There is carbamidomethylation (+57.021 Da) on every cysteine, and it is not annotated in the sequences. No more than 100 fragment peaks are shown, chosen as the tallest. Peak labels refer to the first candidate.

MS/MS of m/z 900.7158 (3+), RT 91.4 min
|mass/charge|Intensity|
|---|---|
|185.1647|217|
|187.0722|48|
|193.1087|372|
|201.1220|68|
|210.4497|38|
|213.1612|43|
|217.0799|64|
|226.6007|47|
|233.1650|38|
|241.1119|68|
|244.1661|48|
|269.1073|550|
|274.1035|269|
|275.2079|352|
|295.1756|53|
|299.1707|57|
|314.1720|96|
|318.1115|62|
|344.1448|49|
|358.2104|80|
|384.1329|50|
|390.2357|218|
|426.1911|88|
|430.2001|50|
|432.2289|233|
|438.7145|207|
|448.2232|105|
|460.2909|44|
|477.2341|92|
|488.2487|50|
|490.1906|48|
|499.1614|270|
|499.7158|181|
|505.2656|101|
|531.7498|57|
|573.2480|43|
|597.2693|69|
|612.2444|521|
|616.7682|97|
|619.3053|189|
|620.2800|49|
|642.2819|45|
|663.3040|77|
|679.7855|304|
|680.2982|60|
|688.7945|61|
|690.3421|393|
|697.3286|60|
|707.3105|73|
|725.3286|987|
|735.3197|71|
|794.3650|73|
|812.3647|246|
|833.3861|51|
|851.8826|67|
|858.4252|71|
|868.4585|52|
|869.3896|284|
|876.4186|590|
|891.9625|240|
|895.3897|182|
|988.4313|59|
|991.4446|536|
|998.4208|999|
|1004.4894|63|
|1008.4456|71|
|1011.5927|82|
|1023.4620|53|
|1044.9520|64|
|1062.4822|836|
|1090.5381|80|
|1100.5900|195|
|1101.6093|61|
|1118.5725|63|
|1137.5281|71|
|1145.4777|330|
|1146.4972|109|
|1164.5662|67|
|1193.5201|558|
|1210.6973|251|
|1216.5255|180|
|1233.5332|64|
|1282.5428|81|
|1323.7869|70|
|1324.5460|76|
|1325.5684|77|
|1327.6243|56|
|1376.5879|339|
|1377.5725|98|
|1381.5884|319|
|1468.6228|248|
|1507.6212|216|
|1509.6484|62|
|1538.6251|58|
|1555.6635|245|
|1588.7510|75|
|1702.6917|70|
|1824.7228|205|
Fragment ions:
int. GE: 187.0722
int. IS: 201.1220
a2: 241.1119
b2: 269.1073
int. SGE: 274.1035
y2: 275.2079
int. MAD: 318.1115
int. DDI: 344.1448
b3: 384.1329
y3: 390.2357
b8-H2O 2+: 426.1911
y7-NH3 2+: 430.2001
y7 2+: 438.7145
b4: 499.1614
b9 2+: 499.7158
y4: 505.2656
y9 2+: 531.7498
b10 2+: 573.2480
y10 2+: 597.2693
b5: 612.2444
b11 2+: 616.7682
y5: 619.3053
b13-H2O 2+: 679.7855
b13 2+: 688.7945
y6: 690.3421
b6-H2O: 707.3105
b6: 725.3286
b7: 812.3647
y7-H2O: 858.4252
b8: 869.3896
y7: 876.4186
y8: 991.4446
b9: 998.4208
y19 2+: 1044.9520
y9: 1062.4822
b10: 1145.4777
y10: 1193.5201
y22 2+: 1216.5255
y11: 1324.5460
b13: 1376.5879
y12: 1381.5884
y13: 1468.6228
b14: 1507.6212
y14-NH3: 1538.6251
y14: 1555.6635
b17: 1824.7228
Hits: {"HMDDIISGEFSSGMMADWANDDKK": 0.99}
Chemical formula: C113H170N30O41S3
Monoisotopic mass: 2699.1302 Da
Precursor error: -1.7 ppm
Cleavages seen: 21 of 23
From protein: Ketol-acid reductoisomerase (NADP(+)) (ilvC, P58256)
Observed mass: 2699.126 Da

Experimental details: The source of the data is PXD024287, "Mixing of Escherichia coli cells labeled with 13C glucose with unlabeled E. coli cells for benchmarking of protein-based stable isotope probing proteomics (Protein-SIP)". This one is from Escherichia coli. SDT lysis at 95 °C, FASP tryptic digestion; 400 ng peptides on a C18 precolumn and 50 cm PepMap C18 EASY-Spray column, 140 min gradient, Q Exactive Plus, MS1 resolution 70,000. Sample details: strain: K-12; material: cell pellet; medium: M9 minimal medium with glucose. The protein sample was treated with trypsin for digestion. The spectra come from Q Exactive Plus, and fragmentation was by HCD.